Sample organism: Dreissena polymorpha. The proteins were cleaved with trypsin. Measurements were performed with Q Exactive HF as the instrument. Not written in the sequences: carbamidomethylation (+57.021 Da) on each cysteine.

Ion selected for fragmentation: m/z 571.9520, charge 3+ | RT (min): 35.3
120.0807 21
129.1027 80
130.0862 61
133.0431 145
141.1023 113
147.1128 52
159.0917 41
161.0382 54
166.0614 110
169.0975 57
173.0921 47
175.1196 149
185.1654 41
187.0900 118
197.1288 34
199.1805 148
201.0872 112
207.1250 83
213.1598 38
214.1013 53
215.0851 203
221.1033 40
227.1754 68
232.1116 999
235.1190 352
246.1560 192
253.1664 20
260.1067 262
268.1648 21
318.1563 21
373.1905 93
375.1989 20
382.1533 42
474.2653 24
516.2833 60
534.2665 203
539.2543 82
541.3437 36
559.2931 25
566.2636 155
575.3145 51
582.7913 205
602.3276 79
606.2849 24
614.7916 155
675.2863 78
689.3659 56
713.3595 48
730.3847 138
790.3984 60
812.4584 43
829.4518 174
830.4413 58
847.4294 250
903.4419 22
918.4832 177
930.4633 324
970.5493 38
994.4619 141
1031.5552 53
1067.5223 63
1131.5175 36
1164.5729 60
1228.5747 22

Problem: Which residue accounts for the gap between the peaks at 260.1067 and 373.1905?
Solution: A difference of 113.0838 is observed; it matches leucine or isoleucine (L/I), residue mass 113.0841.

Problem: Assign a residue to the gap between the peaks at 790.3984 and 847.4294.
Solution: The difference is 57.0310, which corresponds to glycine (G), residue mass 57.0215.

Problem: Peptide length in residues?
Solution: Number of residues: 15.

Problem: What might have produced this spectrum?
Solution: CVILPHM[Oxidation]GTNTVEAR, confident

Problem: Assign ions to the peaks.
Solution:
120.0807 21 ?
129.1027 80 ?
130.0862 61 ?
133.0431 145 a1
141.1023 113 ?
147.1128 52 ?
159.0917 41 ?
161.0382 54 ?
166.0614 110 ?
169.0975 57 ?
173.0921 47 internal-EA-CO
175.1196 149 y1
185.1654 41 internal-VI-CO
187.0900 118 ?
197.1288 34 ?
199.1805 148 internal-IL-CO
201.0872 112 internal-EA
207.1250 83 internal-PH-CO
213.1598 38 internal-VI
214.1013 53 ?
215.0851 203 ?
221.1033 40 ?
227.1754 68 internal-IL
232.1116 999 a2
235.1190 352 internal-PH
246.1560 192 y2
253.1664 20 ?
260.1067 262 b2
268.1648 21 ?
318.1563 21 ?
373.1905 93 b3
375.1989 20 y3
382.1533 42 internal-PHM[Oxidation]
474.2653 24 y4
516.2833 60 ?
534.2665 203 y10-CH4SO++
539.2543 82 ?
541.3437 36 ?
559.2931 25 ?
566.2636 155 y10++
575.3145 51 y5
582.7913 205 y11-CH4SO++
602.3276 79 ?
606.2849 24 ?
614.7916 155 y11++
675.2863 78 ?
689.3659 56 ?
713.3595 48 ?
730.3847 138 ?
790.3984 60 y7
812.4584 43 ?
829.4518 174 ?
830.4413 58 ?
847.4294 250 y8
903.4419 22 ?
918.4832 177 ?
930.4633 324 y9-CH4SO
970.5493 38 ?
994.4619 141 y9
1031.5552 53 ?
1067.5223 63 y10-CH4SO
1131.5175 36 y10
1164.5729 60 y11-CH4SO
1228.5747 22 y11